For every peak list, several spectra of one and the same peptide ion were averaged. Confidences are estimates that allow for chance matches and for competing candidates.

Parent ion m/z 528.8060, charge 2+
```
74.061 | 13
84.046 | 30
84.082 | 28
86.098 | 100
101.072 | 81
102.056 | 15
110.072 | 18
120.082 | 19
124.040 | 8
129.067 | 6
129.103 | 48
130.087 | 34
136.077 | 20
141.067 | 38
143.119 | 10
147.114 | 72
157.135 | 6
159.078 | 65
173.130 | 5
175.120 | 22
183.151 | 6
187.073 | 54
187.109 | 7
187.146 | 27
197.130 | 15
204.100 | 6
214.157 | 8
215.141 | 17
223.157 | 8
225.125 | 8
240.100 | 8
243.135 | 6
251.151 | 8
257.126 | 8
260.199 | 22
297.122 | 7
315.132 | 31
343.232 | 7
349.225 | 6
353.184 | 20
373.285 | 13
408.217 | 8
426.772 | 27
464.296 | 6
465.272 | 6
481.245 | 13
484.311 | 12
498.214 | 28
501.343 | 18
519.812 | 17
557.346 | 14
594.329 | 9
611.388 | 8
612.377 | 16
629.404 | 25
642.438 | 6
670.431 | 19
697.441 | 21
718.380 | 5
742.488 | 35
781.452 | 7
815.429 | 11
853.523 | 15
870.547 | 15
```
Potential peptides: {"GEQLQQLIK": "very strong, 99%"}
Explained intensity: 58%; Backbone bonds with an ion: 7 of 8; Order not shown by the fragments: G1-E2
Fragment annotation:
```
74.061 | 13 = ?
84.046 | 30 = immonium E-H2O
84.082 | 28 = immonium K-NH3
86.098 | 100 = immonium L/I
101.072 | 81 = immonium Q
102.056 | 15 = immonium E
110.072 | 18 = ?
120.082 | 19 = ?
124.040 | 8 = ?
129.067 | 6 = ?
129.103 | 48 = y_1-H2O
130.087 | 34 = y_1-NH3
136.077 | 20 = ?
141.067 | 38 = ?
143.119 | 10 = ?
147.114 | 72 = y_1
157.135 | 6 = ?
159.078 | 65 = a_2
173.130 | 5 = ?
175.120 | 22 = ?
183.151 | 6 = ?
187.073 | 54 = b_2
187.109 | 7 = ?
187.146 | 27 = ?
197.130 | 15 = ?
204.100 | 6 = ?
214.157 | 8 = ?
215.141 | 17 = ?
223.157 | 8 = ?
225.125 | 8 = ?
240.100 | 8 = ?
243.135 | 6 = ?
251.151 | 8 = ?
257.126 | 8 = QQ internal
260.199 | 22 = y_2
297.122 | 7 = b_3-H2O
315.132 | 31 = b_3
343.232 | 7 = ?
349.225 | 6 = ?
353.184 | 20 = ?
373.285 | 13 = y_3
408.217 | 8 = ?
426.772 | 27 = ?
464.296 | 6 = ?
465.272 | 6 = ?
481.245 | 13 = ?
484.311 | 12 = ?
498.214 | 28 = ?
501.343 | 18 = y_4
519.812 | 17 = ?
557.346 | 14 = ?
594.329 | 9 = ?
611.388 | 8 = ?
612.377 | 16 = y_5-NH3
629.404 | 25 = y_5
642.438 | 6 = ?
670.431 | 19 = ?
697.441 | 21 = ?
718.380 | 5 = ?
742.488 | 35 = y_6
781.452 | 7 = ?
815.429 | 11 = ?
853.523 | 15 = y_7-NH3
870.547 | 15 = y_7
```

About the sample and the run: The sample was prepared from Escherichia coli. Fragmentation technique: HCD.